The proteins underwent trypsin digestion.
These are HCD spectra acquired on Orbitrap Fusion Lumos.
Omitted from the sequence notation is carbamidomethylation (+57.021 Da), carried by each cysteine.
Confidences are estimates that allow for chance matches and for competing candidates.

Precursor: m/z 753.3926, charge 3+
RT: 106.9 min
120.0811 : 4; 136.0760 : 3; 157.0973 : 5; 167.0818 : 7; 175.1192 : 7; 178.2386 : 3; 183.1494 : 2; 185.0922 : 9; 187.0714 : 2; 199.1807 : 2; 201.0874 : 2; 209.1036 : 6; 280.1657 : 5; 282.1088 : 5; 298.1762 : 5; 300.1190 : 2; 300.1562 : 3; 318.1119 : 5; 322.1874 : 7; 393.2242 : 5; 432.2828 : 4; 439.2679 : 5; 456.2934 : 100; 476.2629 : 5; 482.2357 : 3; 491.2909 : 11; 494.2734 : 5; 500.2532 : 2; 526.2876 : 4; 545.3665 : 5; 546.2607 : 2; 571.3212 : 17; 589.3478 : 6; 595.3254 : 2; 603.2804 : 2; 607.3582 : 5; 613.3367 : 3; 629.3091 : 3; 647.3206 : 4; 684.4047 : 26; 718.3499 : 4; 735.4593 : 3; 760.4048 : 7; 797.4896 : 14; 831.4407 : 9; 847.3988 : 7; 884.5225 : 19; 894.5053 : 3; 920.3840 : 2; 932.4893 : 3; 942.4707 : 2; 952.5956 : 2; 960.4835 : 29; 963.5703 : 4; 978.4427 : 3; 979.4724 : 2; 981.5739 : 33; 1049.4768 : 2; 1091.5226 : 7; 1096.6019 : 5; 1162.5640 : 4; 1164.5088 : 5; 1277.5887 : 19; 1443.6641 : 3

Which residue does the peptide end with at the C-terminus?
Arginine, written R.

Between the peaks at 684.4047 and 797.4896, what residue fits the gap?
A difference of 113.0849 is observed; it matches leucine or isoleucine (L/I), residue mass 113.0841.

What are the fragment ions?
y1 +R	175.1192
y4 +PAL	456.2934
y5 +D	571.3212
y6 +I	684.4047
y7 +L	797.4896
y8 +S	884.5225
y9 +P	981.5739
y9++	491.2909
y10 +D	1096.6019
b6	613.3367
b7 +F	760.4048
b8 +A	831.4407
b9 +E	960.4835
b10 +M	1091.5226
b11 +A	1162.5640
b12 +D	1277.5887
y4-NH3	439.2679
y9-H2O	963.5703
b5-H2O	494.2734
b6-H2O	595.3254
b9-H2O	942.4707
b14-H2O	1443.6641
a2	183.1494
a9	932.4893
int PS-CO	157.0973
int PS-H2O	167.0818
int PS	185.0922
int AD	187.0714
int AE	201.0874
int PSL-H2O	280.1657
int DPS-H2O	282.1088
int PSL	298.1762
int DPS	300.1190
int MAD	318.1119
int PFGPT	500.2532
int PSLID	526.2876
int PTFAE	546.2607
int PFGPTF	647.3206
immonium F	120.0811

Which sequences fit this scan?
IPFGPTFAEMADPSLIDPALR (confident, 99%)

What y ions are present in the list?
y1, y4, y5, y6, y7, y8, y9 and y10.

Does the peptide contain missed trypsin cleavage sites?
It has none.